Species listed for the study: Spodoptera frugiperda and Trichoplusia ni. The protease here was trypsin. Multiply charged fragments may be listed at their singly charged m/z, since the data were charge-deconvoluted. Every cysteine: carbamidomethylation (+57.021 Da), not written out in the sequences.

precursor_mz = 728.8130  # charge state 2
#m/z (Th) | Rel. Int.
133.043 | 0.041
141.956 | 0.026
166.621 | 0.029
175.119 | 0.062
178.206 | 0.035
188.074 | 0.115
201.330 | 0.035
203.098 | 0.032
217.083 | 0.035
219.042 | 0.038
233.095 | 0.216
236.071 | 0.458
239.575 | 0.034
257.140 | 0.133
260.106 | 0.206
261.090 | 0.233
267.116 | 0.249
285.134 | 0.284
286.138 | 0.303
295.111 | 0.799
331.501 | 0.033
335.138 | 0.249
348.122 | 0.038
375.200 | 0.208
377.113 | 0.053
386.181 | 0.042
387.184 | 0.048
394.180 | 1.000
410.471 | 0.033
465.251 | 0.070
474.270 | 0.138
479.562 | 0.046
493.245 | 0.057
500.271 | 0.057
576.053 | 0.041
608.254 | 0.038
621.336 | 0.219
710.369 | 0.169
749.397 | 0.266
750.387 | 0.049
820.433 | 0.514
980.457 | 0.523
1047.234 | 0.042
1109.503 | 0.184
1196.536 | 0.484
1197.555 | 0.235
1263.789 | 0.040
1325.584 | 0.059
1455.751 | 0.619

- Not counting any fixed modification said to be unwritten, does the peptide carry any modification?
  None.

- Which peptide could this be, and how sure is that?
  MESECAQFVAER
Confidence: confident, 99%

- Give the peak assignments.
  133.043	C(cam) immonium
175.119	y1
233.095	a2
261.090	b2
348.122	b3
375.200	y3
377.113	int. SEC
474.270	y4
621.336	y5
749.397	y6
820.433	y7
980.457	y8
1109.503	y9
1196.536	y10
1325.584	y11

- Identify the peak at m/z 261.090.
  The peak at m/z 261.090 belongs to b2, i.e. the first 2 residues (ME), charge 1+.